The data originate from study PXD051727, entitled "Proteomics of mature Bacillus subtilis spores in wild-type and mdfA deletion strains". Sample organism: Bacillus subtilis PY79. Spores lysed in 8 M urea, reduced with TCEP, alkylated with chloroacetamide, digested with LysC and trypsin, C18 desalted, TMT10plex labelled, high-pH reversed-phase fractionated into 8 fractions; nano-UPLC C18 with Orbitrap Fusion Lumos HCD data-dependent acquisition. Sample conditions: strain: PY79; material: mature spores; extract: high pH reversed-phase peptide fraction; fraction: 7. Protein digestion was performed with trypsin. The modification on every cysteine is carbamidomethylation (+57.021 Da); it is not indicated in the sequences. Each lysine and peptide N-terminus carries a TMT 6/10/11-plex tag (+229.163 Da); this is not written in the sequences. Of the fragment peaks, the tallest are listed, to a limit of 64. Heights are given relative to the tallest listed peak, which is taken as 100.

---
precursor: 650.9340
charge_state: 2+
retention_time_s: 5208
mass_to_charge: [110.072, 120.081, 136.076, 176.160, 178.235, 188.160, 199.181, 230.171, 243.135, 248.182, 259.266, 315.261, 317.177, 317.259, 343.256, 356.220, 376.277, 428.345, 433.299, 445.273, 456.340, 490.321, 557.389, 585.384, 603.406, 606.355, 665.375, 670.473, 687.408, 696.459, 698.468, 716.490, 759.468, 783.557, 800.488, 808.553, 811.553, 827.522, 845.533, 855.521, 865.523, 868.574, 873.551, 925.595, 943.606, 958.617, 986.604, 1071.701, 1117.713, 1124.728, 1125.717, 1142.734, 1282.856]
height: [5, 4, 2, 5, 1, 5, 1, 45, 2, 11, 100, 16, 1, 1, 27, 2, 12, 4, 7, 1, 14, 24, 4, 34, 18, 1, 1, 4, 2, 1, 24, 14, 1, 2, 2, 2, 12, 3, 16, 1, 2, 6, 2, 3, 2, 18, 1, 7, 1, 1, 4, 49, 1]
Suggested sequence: LIELLGGK
Conf.: 0.99
Alternatives: none found
Elemental formula: C55[13C]8H111N11[15N]2O15
Theoretical neutral mass: 1299.8532 Da
Precursor mass error: +0.2 ppm
Intensity explained: 59%
Backbone bonds with an ion: 7 of 7
Measured neutral mass: 1299.853 Da
Residues the ladder does not order: none
Annotation: intact tag (230.17), int(IE) (243.14), a(1)+ (315.26), b(1)+ (343.26), int(IEL) (356.22), y(1)+ (376.28), a(2)+ (428.35), y(2)+ (433.30), b(2)+ (456.34), y(3)+ (490.32), a(3)+ (557.39), b(3)+ (585.38), y(4)+ (603.41), a(4)+ (670.47), b(4)+ (698.47), y(5)+ (716.49), a(5)+ (783.56), b(5)+ (811.55), y(6)-H2O+ (827.52), y(6)+ (845.53), b(6)+ (868.57), b(7)+ (925.60), y(7)+ (958.62)